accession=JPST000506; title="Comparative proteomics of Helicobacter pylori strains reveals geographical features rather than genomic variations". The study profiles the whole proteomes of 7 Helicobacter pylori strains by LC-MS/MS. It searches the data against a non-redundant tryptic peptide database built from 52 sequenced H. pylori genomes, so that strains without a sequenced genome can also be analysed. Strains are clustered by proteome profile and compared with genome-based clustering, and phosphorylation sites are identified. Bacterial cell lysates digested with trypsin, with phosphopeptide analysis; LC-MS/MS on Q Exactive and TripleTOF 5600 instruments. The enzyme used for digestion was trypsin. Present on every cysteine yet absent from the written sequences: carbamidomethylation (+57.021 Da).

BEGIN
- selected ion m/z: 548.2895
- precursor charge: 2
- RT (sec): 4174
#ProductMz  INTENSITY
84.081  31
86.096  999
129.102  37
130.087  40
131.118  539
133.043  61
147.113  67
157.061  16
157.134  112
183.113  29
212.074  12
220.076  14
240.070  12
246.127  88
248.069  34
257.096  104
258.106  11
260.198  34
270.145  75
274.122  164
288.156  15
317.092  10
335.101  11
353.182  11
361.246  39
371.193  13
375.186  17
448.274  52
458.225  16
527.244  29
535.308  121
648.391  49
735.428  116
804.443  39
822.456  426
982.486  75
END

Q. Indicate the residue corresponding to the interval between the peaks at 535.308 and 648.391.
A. For a gap of 113.083, the match is leucine or isoleucine (L/I), with residue mass 113.084.

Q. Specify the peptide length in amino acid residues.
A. A total of 10 residues.

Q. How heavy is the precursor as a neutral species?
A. Taking the proton mass 1.00728 off the m/z and then multiplying by 2 gives 1094.564 Da.

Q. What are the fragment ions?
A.
immonium K-NH3	84.081
immonium L/I	86.096
y(1)-H2O	129.102
y(1)-NH3	130.087
immonium C(cam)	133.043
y(1)	147.113
internal-CS-CO	220.076
a(2)	246.127
internal-CS	248.069
y(2)	260.198
internal-SSL-H2O	270.145
b(2)	274.122
internal-SSL	288.156
internal-CSS-H2O	317.092
internal-CSS	335.101
y(3)	361.246
internal-SSLS	375.186
y(4)	448.274
y(5)	535.308
y(6)	648.391
y(7)	735.428
y(8)-H2O	804.443
y(8)	822.456
y(9)	982.486

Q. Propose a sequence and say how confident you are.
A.
1. LCSSLSSTIK (confidence 0.99)

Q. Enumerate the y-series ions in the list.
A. y1, y2, y3, y4, y5, y6, y7, y8 and y9.